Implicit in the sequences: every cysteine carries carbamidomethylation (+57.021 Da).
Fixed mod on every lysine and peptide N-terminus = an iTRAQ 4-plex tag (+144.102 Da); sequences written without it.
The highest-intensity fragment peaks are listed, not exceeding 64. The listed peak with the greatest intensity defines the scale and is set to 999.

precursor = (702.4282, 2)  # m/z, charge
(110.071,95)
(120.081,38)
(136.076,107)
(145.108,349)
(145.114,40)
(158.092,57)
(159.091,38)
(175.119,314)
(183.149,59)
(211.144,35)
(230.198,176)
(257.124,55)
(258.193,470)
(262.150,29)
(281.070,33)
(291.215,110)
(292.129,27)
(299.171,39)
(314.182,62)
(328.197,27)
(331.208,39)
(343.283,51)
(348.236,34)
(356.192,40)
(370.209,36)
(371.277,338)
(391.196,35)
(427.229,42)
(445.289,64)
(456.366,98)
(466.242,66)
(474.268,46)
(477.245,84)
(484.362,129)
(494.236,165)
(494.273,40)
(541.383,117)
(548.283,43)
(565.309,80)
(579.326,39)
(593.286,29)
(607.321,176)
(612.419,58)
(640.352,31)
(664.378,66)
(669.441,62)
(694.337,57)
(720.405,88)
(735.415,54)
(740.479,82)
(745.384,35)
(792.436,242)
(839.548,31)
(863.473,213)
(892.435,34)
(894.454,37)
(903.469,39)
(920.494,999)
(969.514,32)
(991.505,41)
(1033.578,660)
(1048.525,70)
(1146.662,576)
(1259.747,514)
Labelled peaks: y1 = 175.119, y3 = 331.208, y4 = 494.273, y5 = 565.309, y6 = 664.378, y7 = 735.415, y8 = 792.436, y9 = 863.473, y10 = 920.494, y11 = 1033.578, y12 = 1146.662, b1 = 258.193, b2 = 371.277, b3 = 484.362, b4 = 541.383, b5 = 612.419, b6 = 669.441, b7 = 740.479, b8 = 839.548, y1-17 = 158.092, y3-17 = 314.182, y4-17 = 477.245, y5-17 = 548.283, y10-17 = 903.469, a1 = 230.198, a2 = 343.283, a3 = 456.366, internal-GAGA = 257.124, internal-AYG = 292.129, internal-LGAG = 299.171, internal-VAYG = 391.196, imm. Y = 136.076, whole tag = 145.108
Interpretation: LLLGAGAVAYGVR (confident, 99%)
PTMs: only the fixed ones | Elemental formula: C62[13C]3H110N17[15N]O16 | Calculated monoisotopic mass: 1402.8418 Da | Precursor error: +0.0 ppm | Cleavages seen: 11 of 12 | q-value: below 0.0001 | Protein: Prohibitin-2 (Phb2, O35129) | Observed mass: 1402.842 Da

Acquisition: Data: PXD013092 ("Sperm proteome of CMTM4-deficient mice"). The origin of the sample is Mus musculus. Sample details: material: sperm; itraq mix: Cmtm4 knockout and wild type. The proteins were cleaved with trypsin. For these measurements the instrument was Q Exactive.